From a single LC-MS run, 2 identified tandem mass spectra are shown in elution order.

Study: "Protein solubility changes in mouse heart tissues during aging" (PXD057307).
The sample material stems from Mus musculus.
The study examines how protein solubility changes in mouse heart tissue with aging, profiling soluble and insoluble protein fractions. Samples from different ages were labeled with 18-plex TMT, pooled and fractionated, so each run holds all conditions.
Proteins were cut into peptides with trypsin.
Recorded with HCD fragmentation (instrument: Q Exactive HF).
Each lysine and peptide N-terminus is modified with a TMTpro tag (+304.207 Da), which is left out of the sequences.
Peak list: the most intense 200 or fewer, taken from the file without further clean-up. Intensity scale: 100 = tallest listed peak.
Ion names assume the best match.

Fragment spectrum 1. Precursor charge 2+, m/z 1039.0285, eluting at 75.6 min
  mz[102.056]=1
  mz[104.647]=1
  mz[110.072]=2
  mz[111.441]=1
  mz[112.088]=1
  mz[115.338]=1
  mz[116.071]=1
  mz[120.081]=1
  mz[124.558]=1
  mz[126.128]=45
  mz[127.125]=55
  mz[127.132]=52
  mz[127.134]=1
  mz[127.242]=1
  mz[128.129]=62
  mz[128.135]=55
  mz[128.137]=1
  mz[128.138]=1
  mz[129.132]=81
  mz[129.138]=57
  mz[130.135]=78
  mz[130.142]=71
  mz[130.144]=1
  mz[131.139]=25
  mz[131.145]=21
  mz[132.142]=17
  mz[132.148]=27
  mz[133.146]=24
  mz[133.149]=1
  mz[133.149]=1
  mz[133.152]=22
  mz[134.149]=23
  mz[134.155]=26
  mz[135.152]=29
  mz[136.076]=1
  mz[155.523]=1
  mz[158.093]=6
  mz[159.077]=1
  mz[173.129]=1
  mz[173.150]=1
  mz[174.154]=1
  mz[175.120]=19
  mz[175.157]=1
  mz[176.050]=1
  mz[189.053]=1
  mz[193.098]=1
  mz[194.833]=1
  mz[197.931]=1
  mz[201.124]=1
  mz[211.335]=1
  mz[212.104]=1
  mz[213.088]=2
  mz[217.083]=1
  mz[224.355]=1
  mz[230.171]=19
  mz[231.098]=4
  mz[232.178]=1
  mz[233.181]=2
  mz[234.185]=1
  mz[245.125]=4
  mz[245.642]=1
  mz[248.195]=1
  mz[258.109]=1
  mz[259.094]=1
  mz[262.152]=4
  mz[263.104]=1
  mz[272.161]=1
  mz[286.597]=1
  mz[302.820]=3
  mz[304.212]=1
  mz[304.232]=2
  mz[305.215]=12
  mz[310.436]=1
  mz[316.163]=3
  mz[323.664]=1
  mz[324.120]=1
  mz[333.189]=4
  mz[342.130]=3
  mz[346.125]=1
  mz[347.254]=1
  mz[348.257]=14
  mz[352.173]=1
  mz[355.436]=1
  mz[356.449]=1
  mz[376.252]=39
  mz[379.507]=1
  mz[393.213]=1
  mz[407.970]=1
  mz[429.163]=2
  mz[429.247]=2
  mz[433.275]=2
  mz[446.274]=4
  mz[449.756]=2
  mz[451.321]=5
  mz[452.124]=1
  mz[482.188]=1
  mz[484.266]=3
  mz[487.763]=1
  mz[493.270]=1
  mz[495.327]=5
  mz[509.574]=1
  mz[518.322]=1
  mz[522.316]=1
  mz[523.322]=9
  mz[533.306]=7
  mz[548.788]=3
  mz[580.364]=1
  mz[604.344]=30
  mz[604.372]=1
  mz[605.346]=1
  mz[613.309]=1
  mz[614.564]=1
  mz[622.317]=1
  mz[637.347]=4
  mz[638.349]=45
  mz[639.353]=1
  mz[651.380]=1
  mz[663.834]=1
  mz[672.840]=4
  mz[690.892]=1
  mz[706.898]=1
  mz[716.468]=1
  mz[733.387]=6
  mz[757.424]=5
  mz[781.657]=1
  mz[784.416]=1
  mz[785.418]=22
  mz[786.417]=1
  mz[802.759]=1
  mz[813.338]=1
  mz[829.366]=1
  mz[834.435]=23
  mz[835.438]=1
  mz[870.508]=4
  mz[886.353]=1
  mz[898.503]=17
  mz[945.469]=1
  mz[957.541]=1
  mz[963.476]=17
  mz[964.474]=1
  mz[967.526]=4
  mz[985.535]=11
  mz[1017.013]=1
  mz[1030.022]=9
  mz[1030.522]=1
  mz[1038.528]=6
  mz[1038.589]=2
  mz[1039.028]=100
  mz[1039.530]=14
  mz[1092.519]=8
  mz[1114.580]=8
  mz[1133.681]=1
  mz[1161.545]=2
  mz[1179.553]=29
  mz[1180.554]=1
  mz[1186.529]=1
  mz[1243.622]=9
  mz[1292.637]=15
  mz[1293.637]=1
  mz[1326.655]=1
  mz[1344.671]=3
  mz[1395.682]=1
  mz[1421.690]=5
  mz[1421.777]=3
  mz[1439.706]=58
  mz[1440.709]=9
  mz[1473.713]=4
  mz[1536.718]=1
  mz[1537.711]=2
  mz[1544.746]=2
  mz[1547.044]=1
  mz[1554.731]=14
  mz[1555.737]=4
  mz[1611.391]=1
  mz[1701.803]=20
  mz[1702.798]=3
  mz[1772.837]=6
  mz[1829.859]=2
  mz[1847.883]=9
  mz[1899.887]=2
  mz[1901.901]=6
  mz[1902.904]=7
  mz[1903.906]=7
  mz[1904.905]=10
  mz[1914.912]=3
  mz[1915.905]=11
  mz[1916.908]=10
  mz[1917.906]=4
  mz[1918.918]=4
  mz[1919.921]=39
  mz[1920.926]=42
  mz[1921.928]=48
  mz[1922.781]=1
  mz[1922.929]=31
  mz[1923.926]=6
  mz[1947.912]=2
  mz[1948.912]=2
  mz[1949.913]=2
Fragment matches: p++ 1039.028; tag reporter 129.132; tag reporter 130.135; tag reporter 130.142; tag reporter 128.129; y13 1439.706; tag reporter 129.138; tag reporter 127.125; tag reporter 128.135; tag reporter 127.132; b3 638.349; tag reporter 126.128; b1 376.252; y6 604.344; y11 1179.553; tag reporter 135.152; tag reporter 132.148; tag reporter 134.155; tag reporter 131.139; tag reporter 133.146; tag reporter 134.149; y8 834.435; tag reporter 133.152; b4 785.418; tag reporter 131.145; y15 1701.803; y1 175.120; tag reporter 132.142; b5 898.503; y9 963.476; y12 1292.637; p++ M+1 1039.530; y14 1554.731; a1 348.257; whole tag 305.215; b6 985.535; y13 M+1 1440.709; p-H2O++ 1030.022; b2 523.322; b8 1243.622; y10 1092.519; b7 1114.580; y5 533.306; y1-NH3 158.093; y7 733.387; y13-H2O 1421.690; a2 495.327; a4 757.424; y4 446.274; a5 870.508; int. ET 231.098; y2-NH3 245.125; y3 333.189; b6-H2O 967.526; y14 M+1 1555.737; b10 1473.713; y2 262.152; y15 M+1 1702.798; b9 1344.671; y3-NH3 316.163; b11 1544.746; y14-NH3 1537.711; y11-H2O 1161.545; int. ET-H2O 213.088; y4-NH3 429.247; imm(R-NH3) 112.088; y14-H2O 1536.718; tag reporter 127.134; b4 M+1 786.417; tag reporter 133.149; int. AS 159.077; y12 M+1 1293.637; imm(F) 120.081; int. SEE 346.125; y6 M+1 605.346; p-H2O++ M+1 1030.522; tag reporter 130.144; int. ASL 272.161; y8 M+1 835.438; imm(E) 102.056; int. LS 201.124; tag reporter 133.149; y11 M+1 1180.554; b9-H2O 1326.655; int. EE 259.094; y9-H2O 945.469; tag reporter 128.138; y9 M+1 964.474; int. SE 217.083; a6 957.541; int. FD 263.104; b3 M+1 639.353; tag reporter 128.137; int. LS-CO 173.129
Top candidate: AFDFLSEETEASLASR (99%)
Bond coverage: 15 of 15

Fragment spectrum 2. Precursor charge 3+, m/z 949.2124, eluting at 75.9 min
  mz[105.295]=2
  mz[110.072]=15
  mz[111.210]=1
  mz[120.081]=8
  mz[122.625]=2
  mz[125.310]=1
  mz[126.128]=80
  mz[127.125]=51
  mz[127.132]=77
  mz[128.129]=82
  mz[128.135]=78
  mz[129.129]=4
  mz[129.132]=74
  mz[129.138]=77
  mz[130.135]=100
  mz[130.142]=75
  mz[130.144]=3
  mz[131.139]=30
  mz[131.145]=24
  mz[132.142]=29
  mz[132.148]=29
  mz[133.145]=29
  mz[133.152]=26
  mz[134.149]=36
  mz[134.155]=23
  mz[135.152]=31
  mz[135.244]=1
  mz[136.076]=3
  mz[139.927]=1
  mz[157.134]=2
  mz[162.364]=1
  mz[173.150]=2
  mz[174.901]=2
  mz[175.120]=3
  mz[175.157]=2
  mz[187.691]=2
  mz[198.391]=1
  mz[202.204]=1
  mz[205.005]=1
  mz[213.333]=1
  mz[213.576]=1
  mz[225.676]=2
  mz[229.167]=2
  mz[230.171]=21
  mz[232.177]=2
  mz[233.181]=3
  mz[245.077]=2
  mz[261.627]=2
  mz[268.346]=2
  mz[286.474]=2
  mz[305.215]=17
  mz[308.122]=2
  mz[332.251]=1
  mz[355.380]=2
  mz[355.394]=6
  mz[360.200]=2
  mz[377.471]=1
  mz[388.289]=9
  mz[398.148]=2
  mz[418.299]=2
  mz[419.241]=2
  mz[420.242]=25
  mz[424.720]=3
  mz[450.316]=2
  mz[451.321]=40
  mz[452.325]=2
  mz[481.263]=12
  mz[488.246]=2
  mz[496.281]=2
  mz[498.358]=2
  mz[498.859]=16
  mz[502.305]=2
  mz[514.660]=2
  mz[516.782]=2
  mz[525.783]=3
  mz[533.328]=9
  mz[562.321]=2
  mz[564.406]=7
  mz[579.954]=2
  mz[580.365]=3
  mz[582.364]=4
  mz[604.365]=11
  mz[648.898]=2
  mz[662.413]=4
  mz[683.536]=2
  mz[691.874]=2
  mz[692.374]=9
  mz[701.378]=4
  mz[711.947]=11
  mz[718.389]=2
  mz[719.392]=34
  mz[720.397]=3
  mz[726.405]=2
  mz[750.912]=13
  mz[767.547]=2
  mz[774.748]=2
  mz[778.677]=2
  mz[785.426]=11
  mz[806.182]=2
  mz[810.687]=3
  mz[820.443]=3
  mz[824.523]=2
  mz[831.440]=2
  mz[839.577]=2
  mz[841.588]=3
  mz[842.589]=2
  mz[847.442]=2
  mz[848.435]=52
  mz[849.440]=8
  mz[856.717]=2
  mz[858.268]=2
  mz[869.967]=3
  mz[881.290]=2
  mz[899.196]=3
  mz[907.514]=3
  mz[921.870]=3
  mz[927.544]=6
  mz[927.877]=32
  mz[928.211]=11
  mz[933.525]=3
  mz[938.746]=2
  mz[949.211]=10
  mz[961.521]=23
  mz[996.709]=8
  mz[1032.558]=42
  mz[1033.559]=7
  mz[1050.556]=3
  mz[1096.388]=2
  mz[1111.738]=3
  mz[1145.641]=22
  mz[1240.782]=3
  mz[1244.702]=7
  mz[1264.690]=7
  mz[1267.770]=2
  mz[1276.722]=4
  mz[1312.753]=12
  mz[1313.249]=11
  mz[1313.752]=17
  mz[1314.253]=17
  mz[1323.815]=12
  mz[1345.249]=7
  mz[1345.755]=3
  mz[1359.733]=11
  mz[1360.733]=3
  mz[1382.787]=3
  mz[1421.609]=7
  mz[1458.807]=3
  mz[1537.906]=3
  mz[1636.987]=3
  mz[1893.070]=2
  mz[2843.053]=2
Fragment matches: tag reporter 130.135; tag reporter 128.129; tag reporter 126.128; tag reporter 128.135; tag reporter 129.138; tag reporter 127.132; tag reporter 130.142; tag reporter 129.132; b5 848.435; tag reporter 127.125; b7 1032.558; y1 451.321; tag reporter 134.149; b4 719.392; p-CH4SO+++ 927.877; tag reporter 135.152; tag reporter 131.139; tag reporter 133.145; tag reporter 132.148; tag reporter 132.142; tag reporter 133.152; b1 420.242; tag reporter 131.145; tag reporter 134.155; b6 961.521; b8 1145.641; whole tag 305.215; y3++ 498.859; y6-CH4SO 1323.815; p-CH4SO+++ M+1 928.211; b10 1359.733; b3 604.365; p+++ 949.211; b2 533.328; y3 996.709; b5 M+1 849.440; b7 M+1 1033.559; y2 564.406; b9 1244.702; b4-H2O 701.378; tag reporter 129.129; y5 1240.782; y8-CH4SO 1537.906; y4 1111.738; a6 933.525; y9-CH4SO 1636.987; a5 820.443; tag reporter 130.144; b11 1458.807; b4 M+1 720.397; b10 M+1 1360.733; y1 M+1 452.325; int. DE 245.077
Top candidate: DLADELALVDVM(+15.99)EDKLK (99%)
Bond coverage: 16 of 16